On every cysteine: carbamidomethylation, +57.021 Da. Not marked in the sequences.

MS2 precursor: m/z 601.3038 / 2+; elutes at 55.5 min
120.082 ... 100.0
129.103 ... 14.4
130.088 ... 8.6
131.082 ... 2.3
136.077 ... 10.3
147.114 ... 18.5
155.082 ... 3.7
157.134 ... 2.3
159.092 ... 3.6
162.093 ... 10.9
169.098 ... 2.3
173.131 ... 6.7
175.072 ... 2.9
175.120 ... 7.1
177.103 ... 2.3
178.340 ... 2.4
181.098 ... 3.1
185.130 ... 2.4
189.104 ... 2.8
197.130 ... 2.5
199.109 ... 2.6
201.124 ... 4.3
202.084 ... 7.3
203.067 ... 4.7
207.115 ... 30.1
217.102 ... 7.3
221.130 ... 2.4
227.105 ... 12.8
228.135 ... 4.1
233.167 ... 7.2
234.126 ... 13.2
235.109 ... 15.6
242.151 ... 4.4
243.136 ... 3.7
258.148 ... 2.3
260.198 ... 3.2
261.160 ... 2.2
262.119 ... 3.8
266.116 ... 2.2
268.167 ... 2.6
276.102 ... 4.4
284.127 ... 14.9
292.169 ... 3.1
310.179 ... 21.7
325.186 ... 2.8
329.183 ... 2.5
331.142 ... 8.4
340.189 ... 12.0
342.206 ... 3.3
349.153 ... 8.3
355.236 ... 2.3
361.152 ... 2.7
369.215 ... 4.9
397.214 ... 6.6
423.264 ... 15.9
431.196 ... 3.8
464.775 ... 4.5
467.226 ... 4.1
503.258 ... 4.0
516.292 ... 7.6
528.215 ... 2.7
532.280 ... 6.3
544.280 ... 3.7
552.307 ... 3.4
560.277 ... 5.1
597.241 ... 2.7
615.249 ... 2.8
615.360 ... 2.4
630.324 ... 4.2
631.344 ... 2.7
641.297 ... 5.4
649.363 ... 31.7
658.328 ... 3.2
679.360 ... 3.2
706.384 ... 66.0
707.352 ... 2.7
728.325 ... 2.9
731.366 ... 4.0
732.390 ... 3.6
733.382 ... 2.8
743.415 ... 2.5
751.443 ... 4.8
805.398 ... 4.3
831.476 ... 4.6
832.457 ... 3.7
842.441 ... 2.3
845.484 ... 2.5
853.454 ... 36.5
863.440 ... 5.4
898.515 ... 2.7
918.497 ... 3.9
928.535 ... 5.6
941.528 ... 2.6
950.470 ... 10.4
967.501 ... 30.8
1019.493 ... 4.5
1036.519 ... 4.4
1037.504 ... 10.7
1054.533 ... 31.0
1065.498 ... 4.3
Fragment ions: y1 147.114 | y2 310.179 | y3 423.264 | y4 552.307 | y5 649.363 | y5 2+ 325.186 | y6 706.384 | y7 853.454 | y8 967.501 | y9 1054.533 | b2 235.109 | b3 349.153 | y1-H2O 129.103 | y1-NH3 130.088 | y2-H2O 292.169 | y5-H2O 631.344 | y8-NH3 950.470 | y9-H2O 1036.519 | y9-NH3 1037.504 | b2-H2O 217.102 | b3-H2O 331.142 | a2 207.115 | GP internal 155.082 | PE-CO internal 199.109 | SN internal 202.084 | PE internal 227.105 | NF-CO internal 234.126 | EL internal 243.136 | NF internal 262.119 | GPE-H2O internal 266.116 | GPE internal 284.127 | PEL internal 340.189 | GPEL internal 397.214 | FGPE internal 431.196 | PELY internal 503.258 | immonium F 120.082 | immonium Y 136.077
Likeliest peptide: FSNFGPELYK - 99%
Modifications: none; Molecular formula: C58H80N12O16; Theoretical neutral mass: 1200.5815 Da; Intensity explained: 71%; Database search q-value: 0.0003; Measured neutral mass: 1200.593 Da; Residues whose order the peaks leave open: none

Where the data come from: The digest was prepared with trypsin. Instrument: Orbitrap Fusion Lumos, HCD.